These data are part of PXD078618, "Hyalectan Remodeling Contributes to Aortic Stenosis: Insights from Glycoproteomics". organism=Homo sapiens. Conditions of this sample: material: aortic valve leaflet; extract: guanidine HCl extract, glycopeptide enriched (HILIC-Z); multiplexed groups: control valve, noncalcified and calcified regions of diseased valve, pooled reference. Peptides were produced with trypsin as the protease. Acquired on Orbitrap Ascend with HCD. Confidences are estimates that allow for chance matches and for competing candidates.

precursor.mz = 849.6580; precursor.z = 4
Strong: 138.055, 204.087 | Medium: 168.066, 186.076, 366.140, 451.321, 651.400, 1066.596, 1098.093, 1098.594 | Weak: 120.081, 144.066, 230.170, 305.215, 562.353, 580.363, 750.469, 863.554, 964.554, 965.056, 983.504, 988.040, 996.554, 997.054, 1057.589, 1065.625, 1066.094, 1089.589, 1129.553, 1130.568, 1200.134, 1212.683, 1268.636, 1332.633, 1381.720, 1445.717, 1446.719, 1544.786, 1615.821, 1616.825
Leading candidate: (tmtpro)-NM(ox)TLFSDLVAEK(tmtpro) with an N-glycan of about 1404 Da, composition not settled (probable)
Labelled peaks:
* 120.08 = imm F
* 138.06 = HexNAc fragment oxonium
* 144.07 = HexNAc fragment oxonium
* 168.07 = HexNAc-2H2O oxonium
* 186.08 = HexNAc-H2O oxonium
* 204.09 = HexNAc oxonium
* 305.22 = cleaved tag
* 366.14 = HexHexNAc oxonium
* 451.32 = y1
* 562.35 = y2-H2O
* 580.36 = y2
* 651.40 = y3
* 750.47 = y4
* 863.55 = y5
* 996.55 = Y0++
* 997.05 = Y0++ 13C
* 1098.09 = Y1++
* 1098.59 = Y1++ 13C
* 1129.55 = b7
* 1212.68 = y8